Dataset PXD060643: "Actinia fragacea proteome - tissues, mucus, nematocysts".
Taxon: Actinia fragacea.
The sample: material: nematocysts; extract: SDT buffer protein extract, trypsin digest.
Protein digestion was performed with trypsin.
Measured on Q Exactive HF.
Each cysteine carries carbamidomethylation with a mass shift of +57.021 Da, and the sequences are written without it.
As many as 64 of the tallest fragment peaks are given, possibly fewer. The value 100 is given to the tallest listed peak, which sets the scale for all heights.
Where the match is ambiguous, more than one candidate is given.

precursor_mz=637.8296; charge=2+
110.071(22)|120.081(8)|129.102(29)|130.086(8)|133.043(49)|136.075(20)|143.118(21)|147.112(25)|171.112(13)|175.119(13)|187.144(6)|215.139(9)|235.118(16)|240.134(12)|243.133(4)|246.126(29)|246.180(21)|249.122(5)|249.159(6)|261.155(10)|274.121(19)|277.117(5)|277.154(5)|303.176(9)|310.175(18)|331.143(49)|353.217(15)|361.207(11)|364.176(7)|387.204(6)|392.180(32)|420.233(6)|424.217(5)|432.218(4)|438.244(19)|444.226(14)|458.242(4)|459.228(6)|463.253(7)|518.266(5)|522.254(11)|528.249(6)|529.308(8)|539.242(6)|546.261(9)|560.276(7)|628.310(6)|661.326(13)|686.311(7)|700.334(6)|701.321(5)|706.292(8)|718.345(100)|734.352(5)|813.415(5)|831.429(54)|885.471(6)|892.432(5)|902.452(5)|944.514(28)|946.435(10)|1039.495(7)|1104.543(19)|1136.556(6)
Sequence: AVCLIGTQEQR
Reliability: 0.99
Theoretical neutral mass: 1273.6449 Da; Mass error: -0.2 ppm; Backbone bonds with an ion: 9 of 10; From protein: SWI/SNF-related matrix-associated actin-dependent regulator of chromatin subfamily A member 5-like (LOC116287803, A0A6P8H475); Location: 220-230; Precursor neutral mass: 1273.645 Da; Order taken from the database: A1-V2
Ions assigned:
m/z 133.043: Imm-C(cam)
m/z 143.118: a2+
m/z 171.112: b2+
m/z 175.119: y1+
m/z 303.176: y2+
m/z 331.143: b3+
m/z 387.204: int CLI
m/z 432.218: y3+
m/z 444.226: b4+
m/z 560.276: y4+
m/z 661.326: y5+
m/z 700.334: y6-H2O+
m/z 701.321: y6-NH3+
m/z 718.345: y6+
m/z 813.415: y7-H2O+
m/z 831.429: y7+
m/z 944.514: y8+
m/z 1104.543: y9+